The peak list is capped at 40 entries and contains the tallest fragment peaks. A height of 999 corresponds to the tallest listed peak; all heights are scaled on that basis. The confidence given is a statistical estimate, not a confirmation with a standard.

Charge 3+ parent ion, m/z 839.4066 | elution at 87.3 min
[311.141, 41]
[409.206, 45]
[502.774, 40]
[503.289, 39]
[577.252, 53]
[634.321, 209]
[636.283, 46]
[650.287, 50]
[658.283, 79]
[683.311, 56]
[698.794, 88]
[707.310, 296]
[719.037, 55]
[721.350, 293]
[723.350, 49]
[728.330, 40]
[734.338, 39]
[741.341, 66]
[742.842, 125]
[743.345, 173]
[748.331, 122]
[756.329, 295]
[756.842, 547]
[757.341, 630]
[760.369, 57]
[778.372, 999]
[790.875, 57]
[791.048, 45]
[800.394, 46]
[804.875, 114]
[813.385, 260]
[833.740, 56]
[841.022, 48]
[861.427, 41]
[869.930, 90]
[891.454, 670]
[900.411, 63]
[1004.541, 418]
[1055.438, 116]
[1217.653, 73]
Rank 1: FNDEHIPDSPFNVLIGSPFGDAK - 90%
Modifications: none
Calculated monoisotopic mass: 2515.2020 Da
Precursor error: -1.6 ppm
Matched intensity: 83%
Backbone bonds with an ion: 9 of 22
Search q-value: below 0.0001
Measured neutral mass: 2515.198 Da
Order not shown by the fragments: F1-I6, P7-S9, P10-F11, P18-K23
Identified fragments: y8 778.372; y9 891.454; b13²⁺ M+1 757.341; b13²⁺ 756.842; y10 1004.541; b12²⁺ 707.310; b6 756.329; y7 721.350; b14²⁺ 813.385; y6 634.321; b13-NH3²⁺ 748.331; b9 1055.438; b14-NH3²⁺ 804.875; b15²⁺ 869.930; b12-NH3²⁺ 698.794; internal PDSPFN 658.283; y12 1217.653; y8-H2O 760.369; precursor-NH3³⁺ 833.740; b11²⁺ 650.287; y10²⁺ 502.774

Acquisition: Derived from Adineta vaga. The sample: material: whole animal soluble protein extract. The peptides come from proteins digested with trypsin. The instrument in this experiment was timsTOF Pro.